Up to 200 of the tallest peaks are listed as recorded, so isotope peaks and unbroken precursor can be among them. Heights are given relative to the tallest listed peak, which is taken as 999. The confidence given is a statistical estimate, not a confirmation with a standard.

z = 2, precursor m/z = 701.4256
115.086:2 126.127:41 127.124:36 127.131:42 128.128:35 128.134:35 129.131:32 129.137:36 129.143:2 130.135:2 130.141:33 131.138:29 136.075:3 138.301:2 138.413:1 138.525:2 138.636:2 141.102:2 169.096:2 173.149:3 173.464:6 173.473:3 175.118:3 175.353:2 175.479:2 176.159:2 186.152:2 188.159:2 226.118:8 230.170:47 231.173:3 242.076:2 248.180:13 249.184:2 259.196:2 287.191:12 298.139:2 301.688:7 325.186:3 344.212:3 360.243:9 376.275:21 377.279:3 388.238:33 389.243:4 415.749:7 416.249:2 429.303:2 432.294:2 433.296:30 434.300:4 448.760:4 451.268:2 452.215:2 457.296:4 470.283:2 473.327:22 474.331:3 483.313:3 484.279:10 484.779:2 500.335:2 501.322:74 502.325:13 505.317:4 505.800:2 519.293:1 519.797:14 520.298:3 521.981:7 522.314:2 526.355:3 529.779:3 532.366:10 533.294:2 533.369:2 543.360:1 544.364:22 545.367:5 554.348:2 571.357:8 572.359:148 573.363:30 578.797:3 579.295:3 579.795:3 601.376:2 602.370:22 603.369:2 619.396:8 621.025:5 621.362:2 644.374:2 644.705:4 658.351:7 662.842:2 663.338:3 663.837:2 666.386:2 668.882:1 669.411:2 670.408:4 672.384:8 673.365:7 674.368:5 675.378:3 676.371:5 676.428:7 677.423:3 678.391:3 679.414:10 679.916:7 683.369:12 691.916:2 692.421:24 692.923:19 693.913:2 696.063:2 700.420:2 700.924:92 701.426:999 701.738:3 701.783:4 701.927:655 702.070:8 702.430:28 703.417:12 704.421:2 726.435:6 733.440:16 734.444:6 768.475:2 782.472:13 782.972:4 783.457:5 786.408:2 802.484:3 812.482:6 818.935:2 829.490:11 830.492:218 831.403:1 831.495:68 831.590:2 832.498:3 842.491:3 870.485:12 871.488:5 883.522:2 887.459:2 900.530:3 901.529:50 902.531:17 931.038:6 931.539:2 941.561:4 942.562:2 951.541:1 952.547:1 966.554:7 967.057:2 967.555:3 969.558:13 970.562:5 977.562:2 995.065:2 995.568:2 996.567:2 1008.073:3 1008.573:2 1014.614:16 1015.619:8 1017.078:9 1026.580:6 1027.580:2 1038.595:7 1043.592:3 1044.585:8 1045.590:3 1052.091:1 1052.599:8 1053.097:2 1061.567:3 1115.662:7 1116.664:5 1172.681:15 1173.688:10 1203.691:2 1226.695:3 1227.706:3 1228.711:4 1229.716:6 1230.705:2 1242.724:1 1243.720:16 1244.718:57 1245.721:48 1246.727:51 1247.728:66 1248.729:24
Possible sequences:
#1 [TMT6plex]-GTLAPGGSVGK[TMT6plex] (99%)
Formula: C56[13C]8H110N14[15N]2O18; Precursor error: -1.9 ppm; Bonds covered: 10 of 10; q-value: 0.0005; Order not shown by the fragments: none
Labelled peaks: 126.127 is tag reporter, 127.124 is tag reporter, 127.131 is tag reporter, 128.128 is tag reporter, 128.134 is tag reporter, 129.131 is tag reporter, 129.137 is tag reporter, 129.143 is tag reporter, 130.135 is tag reporter, 130.141 is tag reporter, 131.138 is tag reporter, 141.102 is int AP-CO, 169.096 is int AP, 226.118 is int APG, 230.170 is cleaved tag, 231.173 is cleaved tag isotope, 259.196 is a1+, 287.191 is b1+, 360.243 is a2+, 376.275 is y1+, 377.279 is y1+ isotope, 388.238 is b2+, 389.243 is b2+ isotope, 415.749 is y7++, 416.249 is y7++ isotope, 433.296 is y2+, 434.300 is y2+ isotope, 451.268 is y8++, 473.327 is a3+, 474.331 is a3+ isotope, 483.313 is b3-H2O+, 501.322 is b3+, 502.325 is b3+ isotope, 532.366 is y3+, 533.369 is y3+ isotope, 544.364 is a4+, 545.367 is a4+ isotope, 554.348 is b4-H2O+, 572.359 is b4+, 573.363 is b4+ isotope, 602.370 is y4-NH3+, 603.369 is y4-NH3+ isotope, 619.396 is y4+, 669.411 is b5+, 692.421 is prec-H2O++, 692.923 is prec-H2O++ isotope, 701.426 is prec++, 701.927 is prec++ isotope, 702.430 is prec++ 2nd isotope, 726.435 is b6+, 733.440 is y6+, 734.444 is y6+ isotope, 783.457 is b7+, 812.482 is y7-H2O+, 830.492 is y7+, 831.495 is y7+ isotope, 832.498 is y7+ 2nd isotope, 842.491 is a8+, 870.485 is b8+, 871.488 is b8+ isotope, 883.522 is y8-H2O+, 901.529 is y8+, 902.531 is y8+ isotope, 941.561 is a9+, 942.562 is a9+ isotope, 951.541 is b9-H2O+, 952.547 is b9-H2O+ isotope, 969.558 is b9+, 970.562 is b9+ isotope, 1014.614 is y9+, 1015.619 is y9+ isotope, 1026.580 is b10+, 1027.580 is b10+ isotope, 1115.662 is y10+, 1116.664 is y10+ isotope

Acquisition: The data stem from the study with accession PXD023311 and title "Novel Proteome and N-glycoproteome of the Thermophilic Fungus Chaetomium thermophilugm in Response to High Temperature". Sample origin: Thermochaetoides thermophila. Sample details: strain: CGMCC 3.17990; material: mycelium; medium: CCM medium; time: 3 days growth; temperature: 30, 50 and 55 °C mixed in one TMT set; fraction: 16. Enzyme used for proteolysis: trypsin. The instrument in this experiment was Q Exactive Plus; ions were fragmented by HCD.